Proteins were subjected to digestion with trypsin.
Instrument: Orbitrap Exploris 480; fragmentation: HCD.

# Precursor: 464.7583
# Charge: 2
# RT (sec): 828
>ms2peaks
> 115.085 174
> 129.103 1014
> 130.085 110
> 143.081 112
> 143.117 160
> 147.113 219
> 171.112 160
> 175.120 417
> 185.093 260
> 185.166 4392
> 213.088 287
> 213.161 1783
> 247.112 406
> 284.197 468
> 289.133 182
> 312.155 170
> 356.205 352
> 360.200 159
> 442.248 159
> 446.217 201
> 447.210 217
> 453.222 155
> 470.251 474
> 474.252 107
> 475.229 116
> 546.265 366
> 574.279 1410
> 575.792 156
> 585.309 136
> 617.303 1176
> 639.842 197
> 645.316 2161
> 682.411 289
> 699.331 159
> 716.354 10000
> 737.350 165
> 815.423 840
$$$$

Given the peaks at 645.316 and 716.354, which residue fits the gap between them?
Between the peaks lies a gap of 71.038, matching alanine (A), for which the residue mass is 71.037.

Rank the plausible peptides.
1) LVAAGRNPM: 99%

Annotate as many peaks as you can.
y7	716.35
a2	185.17
y6	645.32
b2	213.16
y5	574.28
y8	815.42
b3	284.20
y2	247.11
internal-AAGR	356.21
internal-VA	171.11
internal-VA-CO	143.12
y7-NH3	699.33
internal-AA	143.08